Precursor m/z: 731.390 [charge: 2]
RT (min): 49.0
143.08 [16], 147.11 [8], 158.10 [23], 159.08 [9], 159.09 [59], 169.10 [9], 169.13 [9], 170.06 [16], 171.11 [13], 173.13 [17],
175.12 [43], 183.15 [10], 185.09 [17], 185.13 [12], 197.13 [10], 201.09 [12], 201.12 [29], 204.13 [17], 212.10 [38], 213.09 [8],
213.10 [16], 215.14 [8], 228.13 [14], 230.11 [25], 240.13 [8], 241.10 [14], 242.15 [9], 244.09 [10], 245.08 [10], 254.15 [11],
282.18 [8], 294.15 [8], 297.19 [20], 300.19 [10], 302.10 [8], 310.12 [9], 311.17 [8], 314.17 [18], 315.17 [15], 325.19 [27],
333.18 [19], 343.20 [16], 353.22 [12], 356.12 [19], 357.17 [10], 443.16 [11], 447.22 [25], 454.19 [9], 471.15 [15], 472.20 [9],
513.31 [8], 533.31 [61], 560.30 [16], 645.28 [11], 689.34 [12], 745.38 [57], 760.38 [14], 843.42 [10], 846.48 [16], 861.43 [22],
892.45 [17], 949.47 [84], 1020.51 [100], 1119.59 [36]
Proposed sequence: AASLVAGFPDSTAVR [0.99]
Formula: C64H104N18O21
Theoretical neutral mass: 1460.7623 Da
Matched intensity: 54%
Backbone bonds with an ion: 9 of 14
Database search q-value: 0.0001
Protein: acetyl-CoA C-acyltransferase (MMYC01_206768, A0A175VUY0)
Protein positions: 98-112
Order taken from the database: P9-D10, S11-V14
Assigned peaks: b2 at 143.08, y1-NH3 at 158.10, int VA at 171.11, int SL-CO at 173.13, y1 at 175.12, int PD-CO at 185.09, int SL at 201.12, b3-H2O at 212.10, int PD at 213.09, int VAG at 228.13, b3 at 230.11, int SLV-H2O at 282.18, int SLV at 300.19, b4-H2O at 325.19, b4 at 343.20, int PDSTA at 472.20, y5 at 533.31, y7 at 745.38, y8 at 892.45, y9 at 949.47, y10 at 1020.51, y11 at 1119.59

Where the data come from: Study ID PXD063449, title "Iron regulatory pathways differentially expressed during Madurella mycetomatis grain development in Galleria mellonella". Taxonomy: Madurella mycetomatis. Sample details: strain: MM55; material: mycelia; treatment: iron limitation; time: 7 days; medium: iron-deplete yeast nitrogen base with glucose and glutamine, pH 6.5; extract: SDS lysate, FASP tryptic digest. The protein sample was treated with trypsin for digestion. MS/MS on Q Exactive, fragmentation by HCD.